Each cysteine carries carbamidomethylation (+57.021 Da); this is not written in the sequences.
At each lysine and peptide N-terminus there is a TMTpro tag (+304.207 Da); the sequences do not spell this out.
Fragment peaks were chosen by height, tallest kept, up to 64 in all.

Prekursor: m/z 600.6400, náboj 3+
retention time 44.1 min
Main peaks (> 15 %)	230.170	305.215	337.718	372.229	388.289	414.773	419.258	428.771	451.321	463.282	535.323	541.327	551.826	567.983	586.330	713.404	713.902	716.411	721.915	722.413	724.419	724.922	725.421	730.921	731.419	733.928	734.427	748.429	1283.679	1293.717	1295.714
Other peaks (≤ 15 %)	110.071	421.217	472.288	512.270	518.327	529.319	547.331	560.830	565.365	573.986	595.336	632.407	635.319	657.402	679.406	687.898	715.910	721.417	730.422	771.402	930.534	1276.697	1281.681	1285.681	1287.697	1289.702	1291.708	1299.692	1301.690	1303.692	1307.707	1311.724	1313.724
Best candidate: NVRS(ph)LS(ph)NNK (0.99)
Modified residues: phosphorylation on S4 and phosphorylation on S6
Intensity explained: 23%
Bonds covered: 7 of 8
Peak labels:
451.321	y1
565.365	y2
679.406	y3
419.258	b1
518.327	b2
337.718	b3 2+
421.217	b4 2+
748.429	y4-H3PO4
1283.679	y8-H3PO4
657.402	b3-NH3
372.229	b4-H3PO4 2+
428.771	b5-H3PO4 2+
512.270	b6-H3PO4 2+
567.983	p-H3PO4 3+
305.215	cleaved tag

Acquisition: Species sampled: Plasmodium falciparum 3D7. Sample details: strain: 3D7; material: schizonts; treatment: compound 2 for 2 h then washout for 15 min; extract: phosphopeptides (SMOAC TiO2 and Fe-NTA), high pH reversed-phase fraction; tmt mix: PKG-GFP control, pkg T695A and pkg T695E lines (rapamycin treated), 3 biological x 2 technical replicates; fraction: 4. Proteins were proteolysed with trypsin. Instrument and fragmentation method: Orbitrap Eclipse, HCD.